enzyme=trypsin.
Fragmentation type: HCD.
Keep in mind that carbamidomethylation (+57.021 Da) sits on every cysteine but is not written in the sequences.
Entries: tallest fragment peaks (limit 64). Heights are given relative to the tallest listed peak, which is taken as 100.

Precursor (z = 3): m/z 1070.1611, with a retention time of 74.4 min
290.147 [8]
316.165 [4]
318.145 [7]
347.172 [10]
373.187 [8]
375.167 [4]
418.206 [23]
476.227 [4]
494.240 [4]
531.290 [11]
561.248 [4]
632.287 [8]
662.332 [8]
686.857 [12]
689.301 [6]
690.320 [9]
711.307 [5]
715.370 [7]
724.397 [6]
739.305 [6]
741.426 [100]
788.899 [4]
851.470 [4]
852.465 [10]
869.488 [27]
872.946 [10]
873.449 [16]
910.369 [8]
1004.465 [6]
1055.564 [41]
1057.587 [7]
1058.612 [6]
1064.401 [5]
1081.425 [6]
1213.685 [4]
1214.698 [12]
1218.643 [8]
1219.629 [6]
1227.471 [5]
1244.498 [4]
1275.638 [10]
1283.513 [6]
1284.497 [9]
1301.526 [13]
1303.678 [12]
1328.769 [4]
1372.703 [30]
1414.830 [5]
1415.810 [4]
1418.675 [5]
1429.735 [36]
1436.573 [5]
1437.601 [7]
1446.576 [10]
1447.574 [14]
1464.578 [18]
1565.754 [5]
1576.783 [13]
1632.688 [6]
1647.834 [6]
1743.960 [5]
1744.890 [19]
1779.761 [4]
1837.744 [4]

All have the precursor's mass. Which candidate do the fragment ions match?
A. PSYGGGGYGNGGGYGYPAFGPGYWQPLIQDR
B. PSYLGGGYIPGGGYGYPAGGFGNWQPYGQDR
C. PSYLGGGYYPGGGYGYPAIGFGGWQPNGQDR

Pick A, PSYGGGGYGNGGGYGYPAFGPGYWQPLIQDR.

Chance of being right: 0.99
Peak identities:
290.15,y2
418.21,y3
531.29,y4
741.43,y6
869.49,y7
1055.56,y8
1218.64,y9
1275.64,y10
1372.70,y11
686.86,y11^2+
1429.74,y12
715.37,y12^2+
1576.78,y13
788.90,y13^2+
1647.83,y14
1744.89,y15
872.95,y15^2+
739.31,b8
910.37,b10
1081.43,b13
1244.50,b14
1301.53,b15
1464.58,b16
1632.69,b18
1779.76,b19
724.40,y6-NH3
851.47,y7-H2O
852.47,y7-NH3
1064.40,b13-NH3
1227.47,b14-NH3
1283.51,b15-H2O
1284.50,b15-NH3
1446.58,b16-H2O
1447.57,b16-NH3
711.31,a8
316.17,PAF internal
318.15,GYP internal
373.19,PAFG internal
375.17,GPGY internal
632.29,PGYWQ internal
873.45,y15^2+ 13C